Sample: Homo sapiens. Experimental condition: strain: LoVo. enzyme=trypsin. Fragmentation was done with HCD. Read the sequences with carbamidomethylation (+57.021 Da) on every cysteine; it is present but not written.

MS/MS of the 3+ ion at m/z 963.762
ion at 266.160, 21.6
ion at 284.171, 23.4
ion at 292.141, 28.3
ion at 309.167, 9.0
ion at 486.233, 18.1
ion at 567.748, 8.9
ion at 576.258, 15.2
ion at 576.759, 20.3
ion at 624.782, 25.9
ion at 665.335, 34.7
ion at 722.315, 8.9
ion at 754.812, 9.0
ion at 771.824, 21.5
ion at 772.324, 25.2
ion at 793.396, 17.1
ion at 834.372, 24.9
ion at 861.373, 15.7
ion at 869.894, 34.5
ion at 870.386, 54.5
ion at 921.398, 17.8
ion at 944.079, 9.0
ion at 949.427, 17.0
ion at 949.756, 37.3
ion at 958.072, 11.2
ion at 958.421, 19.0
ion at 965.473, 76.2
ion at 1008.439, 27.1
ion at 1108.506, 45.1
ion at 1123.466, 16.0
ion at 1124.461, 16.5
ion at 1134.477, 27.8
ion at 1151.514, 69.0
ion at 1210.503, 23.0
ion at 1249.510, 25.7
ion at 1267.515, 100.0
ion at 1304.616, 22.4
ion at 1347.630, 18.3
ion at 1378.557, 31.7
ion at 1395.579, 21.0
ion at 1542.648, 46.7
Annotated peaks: 1267.515 [y12], 1151.514 [b9], 1542.648 [y14], 665.335 [b5], 869.894 [y16++], 1378.557 [y13-NH3], 292.141 [b2-NH3], 1134.477 [b9-NH3], 1008.439 [y9], 624.782 [b10++], 1249.510 [y12-H2O], 772.324 [y14++ isotope], 834.372 [y7], 284.171 [y2], 1210.503 [y11], 266.160 [y2-H2O], 771.824 [y14++], 1395.579 [y13], 576.759 [b9++ isotope], 1347.630 [b11], 486.233 [y4], 921.398 [y8], 793.396 [b6], 1124.461 [y10 isotope], 1123.466 [y10], 861.373 [y16-NH3++], 576.258 [b9++], 958.072 [prec-NH3+++], 309.167 [b2], 567.748 [b9-NH3++]
Peptide call: (carb)-KHQEVQDQDPVFQGSDSSGYQSDHK - 99%
Modified residues: carbamylation on the N-terminus; Molecular formula: C120H177N37O47; Monoisotopic mass: 2888.2598 Da; Explained intensity: 73%; Cleavages seen: 15 of 24; Measured neutral mass: 2888.264 Da; Order not fixed by the main ion series: K1-H2, Q3-V5, D7-D9, G19-Q21, S22-D23, H24-K25